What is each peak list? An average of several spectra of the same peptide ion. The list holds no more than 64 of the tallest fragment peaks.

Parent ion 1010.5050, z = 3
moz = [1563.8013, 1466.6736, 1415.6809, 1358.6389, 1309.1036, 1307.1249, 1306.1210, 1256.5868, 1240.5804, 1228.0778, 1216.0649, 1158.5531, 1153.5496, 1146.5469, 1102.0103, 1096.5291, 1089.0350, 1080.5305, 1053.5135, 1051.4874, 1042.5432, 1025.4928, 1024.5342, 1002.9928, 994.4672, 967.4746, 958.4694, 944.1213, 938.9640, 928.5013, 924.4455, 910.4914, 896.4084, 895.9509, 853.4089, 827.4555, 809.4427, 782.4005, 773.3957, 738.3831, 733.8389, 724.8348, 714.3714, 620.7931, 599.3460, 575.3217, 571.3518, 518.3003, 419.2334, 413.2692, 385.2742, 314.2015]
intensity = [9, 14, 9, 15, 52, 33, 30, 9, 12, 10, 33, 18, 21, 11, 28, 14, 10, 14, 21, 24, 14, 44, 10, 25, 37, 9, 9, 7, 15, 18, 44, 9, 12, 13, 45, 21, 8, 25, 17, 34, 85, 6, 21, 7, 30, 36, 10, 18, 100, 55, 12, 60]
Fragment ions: y3 +PFR at 419.2334, y4 +V at 518.3003, y5 +G at 575.3217, y6 +Y at 738.3831, y7 +D at 853.4089, y8 +A at 924.4455, y9 +T at 1025.4928, y10 +A at 1096.5291, y11 +G at 1153.5496, y12 +S at 1240.5804, y12²⁺ at 620.7931, y14 +PE at 1466.6736, y14²⁺ at 733.8389, y17²⁺ +HST at 896.4084, y19²⁺ +PV at 994.4672, y20²⁺ +N at 1051.4874, y21²⁺ +T at 1102.0103, y22²⁺ +L at 1158.5531, y23²⁺ +D at 1216.0649, y24²⁺ +W at 1309.1036, y25²⁺ +V at 1358.6389, b3 +SLL at 314.2015, b4 +V at 413.2692, b5 +W at 599.3460, b6 +D at 714.3714, b7 +L at 827.4555, b8 +T at 928.5013, b9 +N at 1042.5432, b14 at 1563.8013, b14²⁺ at 782.4005, b17²⁺ +PES at 938.9640, b18²⁺ +G at 967.4746, b19²⁺ +A at 1002.9928, b20²⁺ +T at 1053.5135, b21²⁺ +A at 1089.0350, b22²⁺ +D at 1146.5469, b23²⁺ +Y at 1228.0778, b24²⁺ +G at 1256.5868, b25²⁺ +V at 1306.1210, y14-H2O²⁺ at 724.8348, b7-H2O at 809.4427, b8-H2O at 910.4914, b9-H2O at 1024.5342, b14-H2O²⁺ at 773.3957, b18-H2O²⁺ at 958.4694, b21-NH3²⁺ at 1080.5305, a4 at 385.2742, a5 at 571.3518
Peptide candidates:
1. SLLVWDLTNPVHSTPESGATADYGVPFR 99%
PTMs: none
Stretches of unproven order: S1-L3, P10-V11, H12-T14, P15-E16, P26-R28

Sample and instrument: Species: Zea mays. Peptides were fragmented with CID.